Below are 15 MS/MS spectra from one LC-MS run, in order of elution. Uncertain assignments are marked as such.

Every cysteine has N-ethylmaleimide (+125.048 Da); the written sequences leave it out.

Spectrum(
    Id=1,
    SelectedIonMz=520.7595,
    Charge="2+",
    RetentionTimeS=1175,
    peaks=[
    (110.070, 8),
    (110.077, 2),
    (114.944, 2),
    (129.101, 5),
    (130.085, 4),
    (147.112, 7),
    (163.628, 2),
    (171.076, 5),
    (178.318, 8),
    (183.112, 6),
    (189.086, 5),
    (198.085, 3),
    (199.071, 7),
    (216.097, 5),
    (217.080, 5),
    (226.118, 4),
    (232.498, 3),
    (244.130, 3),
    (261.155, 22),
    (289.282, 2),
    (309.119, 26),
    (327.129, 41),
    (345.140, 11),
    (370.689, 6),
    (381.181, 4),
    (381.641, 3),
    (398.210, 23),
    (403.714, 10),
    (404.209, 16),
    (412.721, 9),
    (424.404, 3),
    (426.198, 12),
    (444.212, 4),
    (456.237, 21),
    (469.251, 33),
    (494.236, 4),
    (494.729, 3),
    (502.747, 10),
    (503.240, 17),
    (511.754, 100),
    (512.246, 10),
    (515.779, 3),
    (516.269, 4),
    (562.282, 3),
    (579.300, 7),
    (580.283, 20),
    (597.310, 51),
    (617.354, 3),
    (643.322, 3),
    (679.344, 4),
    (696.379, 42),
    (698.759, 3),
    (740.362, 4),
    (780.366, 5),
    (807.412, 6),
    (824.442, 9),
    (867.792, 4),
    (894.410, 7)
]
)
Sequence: ATPSSAQHGGK
Reliability: unlikely, 20%
Could also be: SQQDIHANK, unlikely, 15%; something unlisted, likely, 65%
Explained peaks (first sequence): y1 (147.112), y3 (261.155), y4 (398.210), y6 (597.310), b5 (444.212), b8 (780.366), b10 (894.410), y1-H2O (129.101), y1-NH3 (130.085), y3-NH3 (244.130), y4-NH3 (381.181), y6-NH3 (580.283), b5-H2O (426.198), parent-H2O++ (511.754), parent-NH3++ (512.246), imm. H (110.070)

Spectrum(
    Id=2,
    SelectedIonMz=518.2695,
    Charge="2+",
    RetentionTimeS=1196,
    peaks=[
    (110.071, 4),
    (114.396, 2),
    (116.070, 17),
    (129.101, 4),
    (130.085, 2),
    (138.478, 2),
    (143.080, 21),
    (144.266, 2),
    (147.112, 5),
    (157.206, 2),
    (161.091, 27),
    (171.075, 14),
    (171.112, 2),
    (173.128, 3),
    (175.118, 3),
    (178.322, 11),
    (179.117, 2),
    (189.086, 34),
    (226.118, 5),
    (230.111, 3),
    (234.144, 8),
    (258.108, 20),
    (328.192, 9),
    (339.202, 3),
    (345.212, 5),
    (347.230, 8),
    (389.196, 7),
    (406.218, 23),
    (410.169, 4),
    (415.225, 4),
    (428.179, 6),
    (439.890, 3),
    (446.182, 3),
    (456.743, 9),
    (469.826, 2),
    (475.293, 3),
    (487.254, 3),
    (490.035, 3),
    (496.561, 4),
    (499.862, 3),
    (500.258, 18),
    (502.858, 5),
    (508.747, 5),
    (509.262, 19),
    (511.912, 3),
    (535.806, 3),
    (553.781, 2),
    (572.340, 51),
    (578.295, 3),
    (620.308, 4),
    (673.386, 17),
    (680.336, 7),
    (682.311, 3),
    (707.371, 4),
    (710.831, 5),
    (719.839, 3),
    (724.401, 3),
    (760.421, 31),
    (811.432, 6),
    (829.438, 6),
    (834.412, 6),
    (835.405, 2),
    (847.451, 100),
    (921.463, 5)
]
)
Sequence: STSSTPQLSK
Reliability: confident, 99%
PTMs: none | Formula: C42H74N12O18 | Residues the ladder does not order: S1-T2
Explained peaks: y1 (147.112), y2 (234.144), y3 (347.230), y4 (475.293), y5 (572.340), y6 (673.386), y7 (760.421), y8 (847.451), b2 (189.086), y1-H2O (129.101), y1-NH3 (130.085), y6-H2O++ (328.192), y8-H2O (829.438), y8-H2O++ (415.225), b2-H2O (171.075), b3-H2O (258.108), b5-H2O (446.182), a2 (161.091), parent-H2O++ (509.262), int PQ (226.118), int PQL (339.202)

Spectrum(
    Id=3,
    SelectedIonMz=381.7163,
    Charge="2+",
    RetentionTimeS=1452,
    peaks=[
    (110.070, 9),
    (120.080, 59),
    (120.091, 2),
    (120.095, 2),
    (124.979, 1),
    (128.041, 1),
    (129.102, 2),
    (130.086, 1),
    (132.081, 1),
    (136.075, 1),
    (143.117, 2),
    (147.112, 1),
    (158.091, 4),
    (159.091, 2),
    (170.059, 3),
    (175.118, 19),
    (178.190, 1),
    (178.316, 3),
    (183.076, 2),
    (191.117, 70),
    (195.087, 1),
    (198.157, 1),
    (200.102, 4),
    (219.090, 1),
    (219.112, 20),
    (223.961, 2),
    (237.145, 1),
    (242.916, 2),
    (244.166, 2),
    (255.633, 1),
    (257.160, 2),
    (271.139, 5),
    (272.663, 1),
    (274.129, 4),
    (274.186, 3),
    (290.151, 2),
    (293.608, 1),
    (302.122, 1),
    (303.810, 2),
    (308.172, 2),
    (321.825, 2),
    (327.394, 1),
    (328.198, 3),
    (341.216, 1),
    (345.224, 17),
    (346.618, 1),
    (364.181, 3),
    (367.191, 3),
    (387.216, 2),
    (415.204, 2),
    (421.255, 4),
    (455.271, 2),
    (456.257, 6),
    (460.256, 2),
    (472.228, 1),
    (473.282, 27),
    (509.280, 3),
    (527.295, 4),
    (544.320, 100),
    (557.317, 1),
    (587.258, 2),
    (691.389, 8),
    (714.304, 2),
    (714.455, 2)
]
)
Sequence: AFAQAVR
Reliability: probable, 90%
PTMs: none | Formula: C34H55N11O9 | Residues the ladder does not order: none
Explained peaks: y1 (175.118), y2 (274.186), y3 (345.224), y4 (473.282), y4++ (237.145), y5 (544.320), y5++ (272.663), y6 (691.389), b2 (219.112), b3 (290.151), y1-NH3 (158.091), y2-NH3 (257.160), y3-NH3 (328.198), y4-H2O (455.271), y4-NH3 (456.257), y5-NH3 (527.295), a2 (191.117), int AQ (200.102), int AQA (271.139), imm. F (120.080)

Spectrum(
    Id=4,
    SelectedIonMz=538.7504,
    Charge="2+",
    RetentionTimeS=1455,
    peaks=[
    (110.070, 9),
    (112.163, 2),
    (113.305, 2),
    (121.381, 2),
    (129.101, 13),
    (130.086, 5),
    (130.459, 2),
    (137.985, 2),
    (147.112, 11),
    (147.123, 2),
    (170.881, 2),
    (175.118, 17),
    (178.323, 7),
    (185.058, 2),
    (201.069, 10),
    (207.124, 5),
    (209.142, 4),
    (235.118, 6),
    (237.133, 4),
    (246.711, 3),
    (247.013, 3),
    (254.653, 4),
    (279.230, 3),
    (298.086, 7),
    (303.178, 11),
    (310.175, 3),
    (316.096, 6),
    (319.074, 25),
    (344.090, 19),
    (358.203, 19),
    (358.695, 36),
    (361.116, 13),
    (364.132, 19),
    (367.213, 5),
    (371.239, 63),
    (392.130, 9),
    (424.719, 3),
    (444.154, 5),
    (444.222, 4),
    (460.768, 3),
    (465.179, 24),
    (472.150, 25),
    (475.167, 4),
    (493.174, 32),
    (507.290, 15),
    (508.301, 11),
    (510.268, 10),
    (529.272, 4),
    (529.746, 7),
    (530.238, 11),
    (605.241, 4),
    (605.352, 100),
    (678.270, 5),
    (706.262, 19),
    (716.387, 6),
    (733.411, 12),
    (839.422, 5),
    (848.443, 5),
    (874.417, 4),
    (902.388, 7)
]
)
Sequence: not identified

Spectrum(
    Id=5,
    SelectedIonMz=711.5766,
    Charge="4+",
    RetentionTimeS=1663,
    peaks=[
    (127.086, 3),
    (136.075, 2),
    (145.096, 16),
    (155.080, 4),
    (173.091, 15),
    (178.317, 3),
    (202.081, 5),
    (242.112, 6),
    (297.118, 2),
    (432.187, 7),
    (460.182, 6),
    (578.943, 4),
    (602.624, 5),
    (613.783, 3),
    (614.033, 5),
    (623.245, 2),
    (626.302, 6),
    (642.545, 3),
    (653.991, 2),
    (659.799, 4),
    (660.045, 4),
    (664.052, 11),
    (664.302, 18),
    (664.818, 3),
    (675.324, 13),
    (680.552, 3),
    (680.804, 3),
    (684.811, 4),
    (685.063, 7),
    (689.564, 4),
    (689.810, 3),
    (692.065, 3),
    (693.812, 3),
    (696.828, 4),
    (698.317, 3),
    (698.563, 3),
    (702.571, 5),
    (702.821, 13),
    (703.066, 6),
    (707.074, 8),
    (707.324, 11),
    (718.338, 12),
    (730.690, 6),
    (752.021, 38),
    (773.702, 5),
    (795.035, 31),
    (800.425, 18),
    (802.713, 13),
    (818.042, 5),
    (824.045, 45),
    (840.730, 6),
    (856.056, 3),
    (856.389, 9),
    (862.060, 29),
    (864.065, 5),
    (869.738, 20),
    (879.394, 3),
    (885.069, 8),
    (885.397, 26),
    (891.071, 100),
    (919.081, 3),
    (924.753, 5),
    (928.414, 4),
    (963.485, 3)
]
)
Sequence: ATSNSETEFAAGREPNEM(ox)SRPTTSTR
Reliability: probable, 85%
Could also be: something unlisted, unlikely, 15%
PTMs: oxidation on M18 | Formula: C113H183N37O47S | Residues the ladder does not order: G12-E14, P15-R26
Explained peaks: y12++ (696.828), y15+++ (578.943), y16+++ (602.624), y17+++ (626.302), y18+++ (675.324), y19+++ (718.338), y20+++ (752.021), y21+++ (795.035), y22+++ (824.045), y23+++ (862.060), y24+++ (891.071), y25+++ (924.753), y25++++ (693.812), b2 (173.091), b2-H2O (155.080), b3-H2O (242.112), a2 (145.096), parent-H2O++++ (707.074), parent-NH3++++ (707.324), int SN (202.081)

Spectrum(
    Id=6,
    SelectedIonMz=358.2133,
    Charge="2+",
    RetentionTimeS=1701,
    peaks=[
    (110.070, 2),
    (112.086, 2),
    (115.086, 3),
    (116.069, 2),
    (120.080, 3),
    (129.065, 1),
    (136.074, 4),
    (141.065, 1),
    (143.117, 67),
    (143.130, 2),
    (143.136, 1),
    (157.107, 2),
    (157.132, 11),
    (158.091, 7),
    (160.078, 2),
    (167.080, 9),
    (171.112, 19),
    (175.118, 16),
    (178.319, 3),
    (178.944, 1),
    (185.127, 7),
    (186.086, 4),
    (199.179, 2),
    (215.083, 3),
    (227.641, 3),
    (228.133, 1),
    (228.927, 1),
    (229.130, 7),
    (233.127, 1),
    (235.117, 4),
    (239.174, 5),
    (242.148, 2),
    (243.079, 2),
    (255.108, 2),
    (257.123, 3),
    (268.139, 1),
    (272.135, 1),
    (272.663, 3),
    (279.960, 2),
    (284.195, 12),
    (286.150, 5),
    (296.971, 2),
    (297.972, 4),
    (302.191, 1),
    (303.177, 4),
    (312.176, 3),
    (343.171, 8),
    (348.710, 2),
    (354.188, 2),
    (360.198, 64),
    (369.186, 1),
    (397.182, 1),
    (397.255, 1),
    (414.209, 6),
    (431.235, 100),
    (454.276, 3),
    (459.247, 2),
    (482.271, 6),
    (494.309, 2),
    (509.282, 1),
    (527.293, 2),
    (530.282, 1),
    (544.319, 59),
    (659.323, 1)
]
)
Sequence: no confident match

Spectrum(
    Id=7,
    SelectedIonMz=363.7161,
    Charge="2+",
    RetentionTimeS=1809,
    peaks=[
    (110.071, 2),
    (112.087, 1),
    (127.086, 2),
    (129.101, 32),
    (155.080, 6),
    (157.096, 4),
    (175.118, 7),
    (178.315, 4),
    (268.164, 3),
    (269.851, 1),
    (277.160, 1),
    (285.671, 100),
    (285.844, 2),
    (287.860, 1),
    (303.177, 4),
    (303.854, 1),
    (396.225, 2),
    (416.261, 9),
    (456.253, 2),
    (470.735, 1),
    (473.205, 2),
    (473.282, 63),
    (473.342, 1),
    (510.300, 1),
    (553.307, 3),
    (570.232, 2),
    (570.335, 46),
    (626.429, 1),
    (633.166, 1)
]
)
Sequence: GVPGLQR
Reliability: probable, 95%
PTMs: none | Formula: C31H55N11O9 | Residues the ladder does not order: G1-V2
Explained peaks: y1 (175.118), y2 (303.177), y3 (416.261), y4 (473.282), y5 (570.335), y5++ (285.671), b2 (157.096), y4-NH3 (456.253), y5-NH3 (553.307), y5-NH3++ (277.160), a2 (129.101), int PG-CO (127.086), int PG (155.080), int PGL (268.164), int PGLQ (396.225), imm. R-NH3 (112.087)

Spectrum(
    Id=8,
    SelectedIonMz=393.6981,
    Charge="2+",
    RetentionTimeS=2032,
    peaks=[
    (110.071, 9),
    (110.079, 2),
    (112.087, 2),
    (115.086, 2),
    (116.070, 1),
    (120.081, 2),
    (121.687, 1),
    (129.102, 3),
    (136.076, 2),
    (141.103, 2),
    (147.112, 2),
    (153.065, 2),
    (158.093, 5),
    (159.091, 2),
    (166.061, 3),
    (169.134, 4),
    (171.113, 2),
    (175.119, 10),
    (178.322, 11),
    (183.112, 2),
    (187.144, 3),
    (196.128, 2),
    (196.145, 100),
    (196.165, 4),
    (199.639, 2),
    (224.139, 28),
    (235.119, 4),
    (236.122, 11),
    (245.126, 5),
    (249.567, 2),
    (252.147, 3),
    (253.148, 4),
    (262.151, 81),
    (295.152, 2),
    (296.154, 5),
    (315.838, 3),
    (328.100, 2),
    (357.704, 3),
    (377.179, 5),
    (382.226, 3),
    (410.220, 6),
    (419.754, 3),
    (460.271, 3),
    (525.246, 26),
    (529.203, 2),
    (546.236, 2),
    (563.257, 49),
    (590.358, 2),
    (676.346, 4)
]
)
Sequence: no reliable match

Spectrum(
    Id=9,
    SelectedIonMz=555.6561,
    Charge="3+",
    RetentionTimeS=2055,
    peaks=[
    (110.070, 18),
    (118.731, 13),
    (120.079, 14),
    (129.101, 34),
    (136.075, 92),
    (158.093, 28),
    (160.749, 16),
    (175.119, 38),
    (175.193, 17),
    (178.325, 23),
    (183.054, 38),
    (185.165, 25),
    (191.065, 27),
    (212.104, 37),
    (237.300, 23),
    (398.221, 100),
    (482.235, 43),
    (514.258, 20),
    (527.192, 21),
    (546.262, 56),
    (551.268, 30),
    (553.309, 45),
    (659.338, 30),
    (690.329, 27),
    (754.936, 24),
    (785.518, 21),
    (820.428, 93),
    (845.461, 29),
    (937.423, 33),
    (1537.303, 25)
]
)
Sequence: no confident match

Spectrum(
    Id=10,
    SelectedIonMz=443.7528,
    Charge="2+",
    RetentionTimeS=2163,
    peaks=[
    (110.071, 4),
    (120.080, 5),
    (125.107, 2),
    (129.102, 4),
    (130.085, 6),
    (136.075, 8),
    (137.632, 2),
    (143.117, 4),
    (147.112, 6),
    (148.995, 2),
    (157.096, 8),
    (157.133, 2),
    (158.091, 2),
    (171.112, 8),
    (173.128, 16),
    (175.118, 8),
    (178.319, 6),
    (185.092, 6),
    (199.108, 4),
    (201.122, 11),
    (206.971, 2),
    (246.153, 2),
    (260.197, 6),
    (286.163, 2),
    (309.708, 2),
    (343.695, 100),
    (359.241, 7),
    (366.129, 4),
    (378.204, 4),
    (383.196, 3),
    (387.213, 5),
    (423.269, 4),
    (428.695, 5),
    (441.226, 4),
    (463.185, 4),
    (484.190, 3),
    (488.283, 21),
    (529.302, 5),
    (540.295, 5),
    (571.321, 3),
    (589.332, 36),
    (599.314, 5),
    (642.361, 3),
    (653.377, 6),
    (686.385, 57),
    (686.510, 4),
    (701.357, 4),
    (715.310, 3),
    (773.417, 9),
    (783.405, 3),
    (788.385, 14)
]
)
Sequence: LSPTEIAR
Reliability: confident, 99%
PTMs: none | Formula: C38H67N11O13 | Residues the ladder does not order: none
Explained peaks: y1 (175.118), y2 (246.153), y3 (359.241), y4 (488.283), y5 (589.332), y6 (686.385), y6++ (343.695), y7 (773.417), y7++ (387.213), b2 (201.122), y1-NH3 (158.091), y5-H2O (571.321), y5-H2O++ (286.163), y7-H2O++ (378.204), a2 (173.128), int SP-CO (157.096), int PT-CO (171.112), int SP (185.092), int PT (199.108)

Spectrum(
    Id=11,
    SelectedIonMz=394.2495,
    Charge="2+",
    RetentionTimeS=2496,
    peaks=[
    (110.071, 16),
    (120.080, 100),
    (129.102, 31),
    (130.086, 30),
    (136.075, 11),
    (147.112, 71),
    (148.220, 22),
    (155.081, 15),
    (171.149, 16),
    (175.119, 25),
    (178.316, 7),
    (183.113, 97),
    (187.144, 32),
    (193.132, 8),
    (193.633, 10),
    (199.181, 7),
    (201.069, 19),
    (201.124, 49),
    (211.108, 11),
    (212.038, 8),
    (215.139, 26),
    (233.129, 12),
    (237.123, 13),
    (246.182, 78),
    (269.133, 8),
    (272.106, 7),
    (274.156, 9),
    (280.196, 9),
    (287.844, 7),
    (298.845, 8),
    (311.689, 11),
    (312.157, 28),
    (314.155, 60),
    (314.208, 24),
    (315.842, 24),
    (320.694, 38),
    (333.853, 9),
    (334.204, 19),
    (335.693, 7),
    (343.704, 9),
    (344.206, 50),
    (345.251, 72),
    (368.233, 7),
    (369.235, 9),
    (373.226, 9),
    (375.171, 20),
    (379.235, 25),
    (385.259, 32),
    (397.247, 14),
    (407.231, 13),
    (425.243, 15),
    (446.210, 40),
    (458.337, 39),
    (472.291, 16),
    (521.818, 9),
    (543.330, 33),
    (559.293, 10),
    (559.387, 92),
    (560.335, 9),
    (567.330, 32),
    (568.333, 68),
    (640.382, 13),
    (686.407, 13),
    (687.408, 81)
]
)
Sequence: EVTLVVK
Reliability: probable, 90%
PTMs: none | Formula: C36H66N8O11 | Residues the ladder does not order: E1-V2
Explained peaks: y1 (147.112), y2 (246.182), y3 (345.251), y4 (458.337), y5 (559.387), y5++ (280.196), y1-H2O (129.102), y1-NH3 (130.086), b2-H2O (211.108), b3-H2O (312.157), b4-H2O (425.243), a2 (201.124), int VTL (314.208)

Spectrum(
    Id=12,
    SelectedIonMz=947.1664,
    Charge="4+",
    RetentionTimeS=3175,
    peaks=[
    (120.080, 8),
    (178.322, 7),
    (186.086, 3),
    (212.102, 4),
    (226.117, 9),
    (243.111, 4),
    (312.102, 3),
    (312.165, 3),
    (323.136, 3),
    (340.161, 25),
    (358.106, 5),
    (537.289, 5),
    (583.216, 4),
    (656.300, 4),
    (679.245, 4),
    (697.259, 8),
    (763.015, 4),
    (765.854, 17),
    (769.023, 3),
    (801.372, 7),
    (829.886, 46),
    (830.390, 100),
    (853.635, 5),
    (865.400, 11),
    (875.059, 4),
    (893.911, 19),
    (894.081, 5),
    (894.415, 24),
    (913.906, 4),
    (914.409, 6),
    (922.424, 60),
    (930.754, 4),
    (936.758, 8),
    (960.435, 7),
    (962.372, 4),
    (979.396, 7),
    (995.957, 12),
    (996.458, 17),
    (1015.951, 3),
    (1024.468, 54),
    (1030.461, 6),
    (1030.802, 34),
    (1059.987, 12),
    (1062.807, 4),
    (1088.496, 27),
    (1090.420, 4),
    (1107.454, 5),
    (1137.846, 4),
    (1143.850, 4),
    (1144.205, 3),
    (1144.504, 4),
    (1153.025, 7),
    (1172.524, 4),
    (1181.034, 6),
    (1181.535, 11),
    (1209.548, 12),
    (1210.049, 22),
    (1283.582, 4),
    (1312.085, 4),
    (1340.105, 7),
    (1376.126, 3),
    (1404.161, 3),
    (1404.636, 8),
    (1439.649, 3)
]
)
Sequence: unknown

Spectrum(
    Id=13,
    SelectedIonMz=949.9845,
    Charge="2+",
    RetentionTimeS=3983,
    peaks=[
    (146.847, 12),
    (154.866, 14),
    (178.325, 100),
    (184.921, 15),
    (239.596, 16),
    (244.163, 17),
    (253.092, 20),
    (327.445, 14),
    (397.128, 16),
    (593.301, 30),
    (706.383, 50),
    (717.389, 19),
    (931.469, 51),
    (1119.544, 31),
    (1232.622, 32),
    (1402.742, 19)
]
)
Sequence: HDMIAVLSETSAPTASLR
Reliability: possible, 55%
Could also be: something unlisted, possible, 45%
Explained peaks: y11 (1119.544), y14 (1402.742), b2 (253.092)

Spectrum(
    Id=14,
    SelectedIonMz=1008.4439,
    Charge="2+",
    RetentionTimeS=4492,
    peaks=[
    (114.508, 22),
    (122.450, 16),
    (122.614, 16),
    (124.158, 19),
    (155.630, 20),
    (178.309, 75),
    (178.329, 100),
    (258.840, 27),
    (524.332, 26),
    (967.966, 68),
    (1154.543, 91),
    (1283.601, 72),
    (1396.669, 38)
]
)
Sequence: DGSTSGDLEGGENFDFGALK
Reliability: possible, 60%
Could also be: something unlisted, possible, 40%
Explained peaks: y11 (1154.543), y12 (1283.601), y13 (1396.669)

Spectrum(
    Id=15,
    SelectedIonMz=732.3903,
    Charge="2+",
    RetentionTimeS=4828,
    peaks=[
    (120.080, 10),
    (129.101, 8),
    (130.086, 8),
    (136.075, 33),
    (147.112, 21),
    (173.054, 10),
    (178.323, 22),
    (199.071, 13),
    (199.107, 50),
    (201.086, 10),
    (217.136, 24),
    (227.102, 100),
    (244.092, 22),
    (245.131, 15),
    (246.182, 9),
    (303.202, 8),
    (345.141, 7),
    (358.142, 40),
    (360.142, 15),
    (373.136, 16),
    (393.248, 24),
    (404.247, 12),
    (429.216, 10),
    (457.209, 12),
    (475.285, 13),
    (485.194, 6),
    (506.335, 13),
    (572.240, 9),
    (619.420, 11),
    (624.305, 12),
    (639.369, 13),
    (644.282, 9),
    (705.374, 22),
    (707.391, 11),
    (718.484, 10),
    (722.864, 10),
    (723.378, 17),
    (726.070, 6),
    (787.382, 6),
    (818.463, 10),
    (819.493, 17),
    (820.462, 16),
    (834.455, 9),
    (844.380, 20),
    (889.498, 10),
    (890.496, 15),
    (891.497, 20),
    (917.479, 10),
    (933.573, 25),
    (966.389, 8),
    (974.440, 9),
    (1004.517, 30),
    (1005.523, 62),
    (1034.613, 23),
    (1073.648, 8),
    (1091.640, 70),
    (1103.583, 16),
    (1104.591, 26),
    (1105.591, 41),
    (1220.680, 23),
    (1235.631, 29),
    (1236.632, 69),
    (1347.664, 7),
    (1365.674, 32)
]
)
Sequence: unknown

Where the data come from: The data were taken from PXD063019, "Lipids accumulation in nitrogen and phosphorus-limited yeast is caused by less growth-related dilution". Species in the dataset: Yarrowia lipolytica and Rhodotorula toruloides. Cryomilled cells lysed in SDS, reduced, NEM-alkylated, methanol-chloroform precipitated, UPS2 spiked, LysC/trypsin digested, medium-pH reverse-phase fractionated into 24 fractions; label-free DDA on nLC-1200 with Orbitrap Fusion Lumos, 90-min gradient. Experimental condition: strain: IFO0880; material: cells; method: label-free data-dependent acquisition, Orbitrap Fusion Lumos. Protease for the digest: trypsin. Acquired with HCD fragmentation.